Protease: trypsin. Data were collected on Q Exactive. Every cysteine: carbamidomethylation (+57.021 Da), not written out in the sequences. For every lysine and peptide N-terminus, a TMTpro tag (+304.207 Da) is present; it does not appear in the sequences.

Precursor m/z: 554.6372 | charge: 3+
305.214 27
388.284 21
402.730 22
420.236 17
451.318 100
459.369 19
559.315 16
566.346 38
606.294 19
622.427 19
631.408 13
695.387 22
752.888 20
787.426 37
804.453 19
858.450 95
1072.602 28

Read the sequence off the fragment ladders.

From precursor m/z 554.6372 and charge 3+, the neutral mass comes to 1660.890 Da.

The y-ion series, read from the C-terminus, with a start of 19.018 (water plus a proton):
y1 451.318: +432.300 = K(+304.21)
y2 566.346: +115.028 = D
y3 695.387: +129.041 = E
y4 858.450: +163.063 = Y
The gap from the last y ion to the whole peptide (MH+) is 803.45, which corresponds to an unread stretch

The b series goes from the N-terminus, and its starting value is a proton (1.007):
b1 420.236: +419.229 = D with the terminal +304.21
b ion 804.453: +384.217 = an unread stretch

Combined: D[384.217]YEDK. These steps give only the mass of each gap.

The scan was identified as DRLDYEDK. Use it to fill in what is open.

- RLD: calculated 384.212, observed 384.217
Whole peptide: calculated 1660.892 Da, measured 1660.890.

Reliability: 0.99
Fragment ions:
305.214 intact tag
402.730 b4(2+)
420.236 b1
451.318 y1
559.315 b2-NH3
566.346 y2
606.294 b7(2+)
695.387 y3
787.426 b4-NH3
804.453 b4
858.450 y4